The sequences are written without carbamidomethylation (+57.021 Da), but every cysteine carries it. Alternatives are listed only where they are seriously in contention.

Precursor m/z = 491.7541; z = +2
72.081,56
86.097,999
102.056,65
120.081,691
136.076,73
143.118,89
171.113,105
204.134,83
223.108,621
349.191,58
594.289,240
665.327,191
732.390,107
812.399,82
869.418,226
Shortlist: {"IGFASSAMAK": "99%"}
Modified residues: none; Chemical formula: C43H71N11O13S; Theoretical neutral mass: 981.4954 Da; Precursor mass error: -1.7 ppm; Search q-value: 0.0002
Peak identities:
86.097,imm L/I
120.081,imm F
143.118,a2
171.113,b2
349.191,y3
594.289,y6
665.327,y7
812.399,y8
869.418,y9

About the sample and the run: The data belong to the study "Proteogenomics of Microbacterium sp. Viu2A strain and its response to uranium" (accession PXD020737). The sample material stems from Microbacterium sp. The digest was prepared with trypsin. Instrument | Q Exactive HF.